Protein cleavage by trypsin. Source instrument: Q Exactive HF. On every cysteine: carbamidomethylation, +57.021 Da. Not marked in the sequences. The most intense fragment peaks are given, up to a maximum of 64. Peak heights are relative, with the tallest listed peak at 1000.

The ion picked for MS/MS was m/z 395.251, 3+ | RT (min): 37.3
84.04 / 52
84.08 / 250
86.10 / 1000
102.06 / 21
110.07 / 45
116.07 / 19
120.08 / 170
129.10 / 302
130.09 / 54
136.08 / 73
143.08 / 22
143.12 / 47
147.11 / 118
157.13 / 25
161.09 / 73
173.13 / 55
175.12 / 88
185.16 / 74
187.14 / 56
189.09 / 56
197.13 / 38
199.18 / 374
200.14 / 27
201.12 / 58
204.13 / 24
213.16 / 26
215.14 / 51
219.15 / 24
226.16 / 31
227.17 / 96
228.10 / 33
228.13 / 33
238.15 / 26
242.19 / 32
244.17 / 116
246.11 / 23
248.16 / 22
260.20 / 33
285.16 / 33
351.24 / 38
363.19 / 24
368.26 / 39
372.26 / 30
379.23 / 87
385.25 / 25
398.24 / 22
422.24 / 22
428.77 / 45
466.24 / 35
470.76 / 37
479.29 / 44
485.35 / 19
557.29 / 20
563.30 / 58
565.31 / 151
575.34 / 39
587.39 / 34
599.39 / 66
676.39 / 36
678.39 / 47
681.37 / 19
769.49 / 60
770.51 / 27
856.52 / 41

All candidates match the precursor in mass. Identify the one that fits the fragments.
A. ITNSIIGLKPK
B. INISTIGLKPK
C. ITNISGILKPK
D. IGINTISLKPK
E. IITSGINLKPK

Option E, IITSGINLKPK. Matched b and y fragment ions: 5 for A, 5 for B, 5 for C, 5 for D and 11 for E.

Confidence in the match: almost certain
Annotated peaks: 147.11 = y1; 244.17 = y2; 372.26 = y3; 485.35 = y4; 599.39 = y5; 769.49 = y7; 385.25 = y7^2; 856.52 = y8; 428.77 = y8^2; 479.29 = y9^2; 227.17 = b2; 129.10 = y1-18; 130.09 = y1-17; 226.16 = y2-18; 199.18 = a2; 161.09 = internal TS-28; 187.14 = internal IT-28; 189.09 = internal TS; 197.13 = internal IT-18; 200.14 = internal IN-28; 215.14 = internal IT; 228.10 = internal TSG-18; 228.13 = internal IN; 242.19 = internal LK; 246.11 = internal TSG; 285.16 = internal GIN; 398.24 = internal GINL; 84.08 = imm. K-17; 86.10 = imm. L/I